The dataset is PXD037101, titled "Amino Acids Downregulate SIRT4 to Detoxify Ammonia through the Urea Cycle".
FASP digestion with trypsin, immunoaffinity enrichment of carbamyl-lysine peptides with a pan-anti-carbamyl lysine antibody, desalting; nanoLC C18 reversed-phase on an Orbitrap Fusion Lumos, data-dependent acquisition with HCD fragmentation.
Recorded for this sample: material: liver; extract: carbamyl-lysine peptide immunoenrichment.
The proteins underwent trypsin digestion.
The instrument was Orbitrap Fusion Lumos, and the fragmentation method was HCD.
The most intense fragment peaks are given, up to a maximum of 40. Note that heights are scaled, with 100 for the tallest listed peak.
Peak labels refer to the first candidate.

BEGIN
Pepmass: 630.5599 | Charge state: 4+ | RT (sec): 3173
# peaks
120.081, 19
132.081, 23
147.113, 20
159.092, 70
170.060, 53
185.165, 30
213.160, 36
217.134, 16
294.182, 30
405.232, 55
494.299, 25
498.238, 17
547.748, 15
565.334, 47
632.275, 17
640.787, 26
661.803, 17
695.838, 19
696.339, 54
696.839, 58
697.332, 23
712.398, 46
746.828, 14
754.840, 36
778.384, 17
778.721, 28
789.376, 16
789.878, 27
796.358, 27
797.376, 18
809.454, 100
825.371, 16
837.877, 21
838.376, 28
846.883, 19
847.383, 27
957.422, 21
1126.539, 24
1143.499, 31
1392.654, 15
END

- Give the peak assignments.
  147.113,y1
294.182,y2
494.299,y4
565.334,y5
712.398,y6
809.454,y7
405.232,y7^2
778.384,y19^3
1143.499,b8
640.787,b9^2
697.332,b10^2
754.840,b11^2
632.275,b9-NH3^2
796.358,b12-H2O^2
846.883,b13-H2O^2
847.383,b13-NH3^2
120.081,imm F
159.092,imm W
778.721,y19^3 isotope

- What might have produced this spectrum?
  WC[Carbamidomethyl]ERPEWVHLDTTPFASLFK (0.99)

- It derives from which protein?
  Glucose-6-phosphatase catalytic subunit 1 (G6pc1, P35576), residues 244 to 263.

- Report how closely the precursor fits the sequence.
  The calculated m/z is 630.5599, so the error is +0.1 ppm.

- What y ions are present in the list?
  y1, y2, y4, y5, y6, y7 and y19.